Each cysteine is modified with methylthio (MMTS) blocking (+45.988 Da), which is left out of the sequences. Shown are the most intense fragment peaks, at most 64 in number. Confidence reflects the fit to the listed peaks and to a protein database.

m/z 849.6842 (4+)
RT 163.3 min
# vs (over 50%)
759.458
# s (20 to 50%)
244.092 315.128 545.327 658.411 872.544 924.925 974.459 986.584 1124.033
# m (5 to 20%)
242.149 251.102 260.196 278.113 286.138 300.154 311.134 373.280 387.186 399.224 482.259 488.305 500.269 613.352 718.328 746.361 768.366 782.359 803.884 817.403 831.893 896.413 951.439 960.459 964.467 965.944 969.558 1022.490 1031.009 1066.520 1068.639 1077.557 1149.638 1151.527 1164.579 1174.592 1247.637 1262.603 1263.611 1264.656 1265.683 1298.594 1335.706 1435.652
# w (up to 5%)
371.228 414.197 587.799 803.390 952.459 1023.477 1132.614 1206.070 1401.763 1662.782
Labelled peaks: y2 +IK 260.196; y3 +L 373.280; y4 +D 488.305; y5 +G 545.327; y6 +L 658.411; y7 +T 759.458; y8 +I 872.544; y9 +N 986.584; y10 +Y 1149.638; y12 +AD 1335.706; b2 +NE 244.092; b3 +A 315.128; b4 +V 414.197; b10 1022.490; b11 +E 1151.527; b12 +F 1298.594; b13 +H 1435.652; b13^2+ 718.328; b14^2+ +Q 782.359; b15 +V 1662.782; b15^2+ 831.893; b16^2+ +E 896.413; b17^2+ +G 924.925; b18^2+ +V 974.459; b19^2+ +L 1031.009; b20^2+ +A 1066.520; b21^2+ +D 1124.033; y7-H2O^2+ 371.228; y9-NH3 969.558; y10-NH3 1132.614; y11-NH3 1247.637; b18-NH3^2+ 965.944; int YN 278.113; int AVD 286.138; int EAV 300.154; int VDAT 387.186; int EGVL 399.224
Peptide call: NEAVDATHLAEFHQVEGVLADYNITLGDLIK
Certainty: almost certain, 99%
Also possible: n/a
PTMs: none | Precursor mass error: +0.9 ppm | Explained intensity: 70% | Source protein: Phenylalanine--tRNA ligase alpha subunit (FRS2, P15625) | Location: 361-391 | Observed mass: 3394.708 Da

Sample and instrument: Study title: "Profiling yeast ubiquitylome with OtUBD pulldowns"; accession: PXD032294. Sampled organism(s): Saccharomyces cerevisiae. Conditions of this sample: material: whole cell lysate, affinity pulldown eluate; medium: YPD; time: mid-exponential phase. The digest was prepared with trypsin. The instrument was Q Exactive.